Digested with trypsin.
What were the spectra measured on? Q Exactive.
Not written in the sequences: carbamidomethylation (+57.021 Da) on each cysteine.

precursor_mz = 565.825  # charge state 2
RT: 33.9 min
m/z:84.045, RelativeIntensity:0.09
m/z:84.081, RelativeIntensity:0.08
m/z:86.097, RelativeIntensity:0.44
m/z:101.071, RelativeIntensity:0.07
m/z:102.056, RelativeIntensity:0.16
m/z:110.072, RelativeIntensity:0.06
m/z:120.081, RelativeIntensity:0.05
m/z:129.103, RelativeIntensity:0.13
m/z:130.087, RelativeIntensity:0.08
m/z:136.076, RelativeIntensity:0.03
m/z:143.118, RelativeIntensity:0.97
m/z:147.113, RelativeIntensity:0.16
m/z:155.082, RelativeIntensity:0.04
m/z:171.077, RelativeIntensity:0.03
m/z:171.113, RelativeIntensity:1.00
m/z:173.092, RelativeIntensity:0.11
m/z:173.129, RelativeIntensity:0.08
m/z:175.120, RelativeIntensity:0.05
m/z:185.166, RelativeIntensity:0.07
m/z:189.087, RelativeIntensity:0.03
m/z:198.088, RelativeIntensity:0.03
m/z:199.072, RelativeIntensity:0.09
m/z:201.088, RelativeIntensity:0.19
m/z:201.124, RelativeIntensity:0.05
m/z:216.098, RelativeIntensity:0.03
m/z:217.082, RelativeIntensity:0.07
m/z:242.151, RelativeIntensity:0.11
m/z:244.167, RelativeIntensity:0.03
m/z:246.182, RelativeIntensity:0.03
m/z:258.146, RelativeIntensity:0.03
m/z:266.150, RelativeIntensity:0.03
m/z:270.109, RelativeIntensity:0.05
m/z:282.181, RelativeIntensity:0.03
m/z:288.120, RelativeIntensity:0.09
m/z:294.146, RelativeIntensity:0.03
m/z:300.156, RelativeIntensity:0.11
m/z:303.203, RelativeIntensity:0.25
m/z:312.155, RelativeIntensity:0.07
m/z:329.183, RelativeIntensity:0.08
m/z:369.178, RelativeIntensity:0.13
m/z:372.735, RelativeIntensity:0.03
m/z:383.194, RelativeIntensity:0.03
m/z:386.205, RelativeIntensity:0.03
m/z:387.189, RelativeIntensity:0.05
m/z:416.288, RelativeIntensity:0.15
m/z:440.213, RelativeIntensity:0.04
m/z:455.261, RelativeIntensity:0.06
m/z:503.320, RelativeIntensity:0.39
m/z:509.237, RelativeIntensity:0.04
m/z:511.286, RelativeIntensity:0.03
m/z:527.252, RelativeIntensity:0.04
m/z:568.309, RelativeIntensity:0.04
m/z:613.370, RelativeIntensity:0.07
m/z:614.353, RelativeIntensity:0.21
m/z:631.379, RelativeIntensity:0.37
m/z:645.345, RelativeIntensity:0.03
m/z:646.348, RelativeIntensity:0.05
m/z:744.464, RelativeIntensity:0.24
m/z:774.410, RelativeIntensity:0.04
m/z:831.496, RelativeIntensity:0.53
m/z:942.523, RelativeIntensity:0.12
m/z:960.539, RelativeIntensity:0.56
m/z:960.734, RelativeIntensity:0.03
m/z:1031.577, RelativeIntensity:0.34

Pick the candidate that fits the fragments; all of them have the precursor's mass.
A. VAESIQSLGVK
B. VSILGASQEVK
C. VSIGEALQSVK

Option: A; peptide: VAESIQSLGVK. Matching b and y ions: 14 for A, 3 for B and 3 for C.

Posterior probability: 0.99
Peak annotations: {"immonium E-H2O": 84.045, "immonium K-NH3": 84.081, "immonium L/I": 86.097, "immonium Q": 101.071, "immonium E": 102.056, "y1-H2O+": 129.103, "y1-NH3+": 130.087, "a2+": 143.118, "y1+": 147.113, "b2+": 171.113, "int AE-CO": 173.092, "int SI-CO": 173.129, "int ES-CO": 189.087, "int QS-H2O": 198.088, "int ES-H2O": 199.072, "int AE": 201.088, "int SI": 201.124, "int QS": 216.098, "int ES": 217.082, "int IQ": 242.151, "y2+": 246.182, "int SLG": 258.146, "int AES-H2O": 270.109, "int AES": 288.120, "b3+": 300.156, "y3+": 303.203, "int SIQ": 329.183, "b4-H2O+": 369.178, "y7++": 372.735, "int QSLG": 386.205, "b4+": 387.189, "y4+": 416.288, "y5+": 503.320, "y6-H2O+": 613.370, "y6-NH3+": 614.353, "y6+": 631.379, "y7+": 744.464, "y8+": 831.496, "y9-H2O+": 942.523, "y9+": 960.539, "y10+": 1031.577}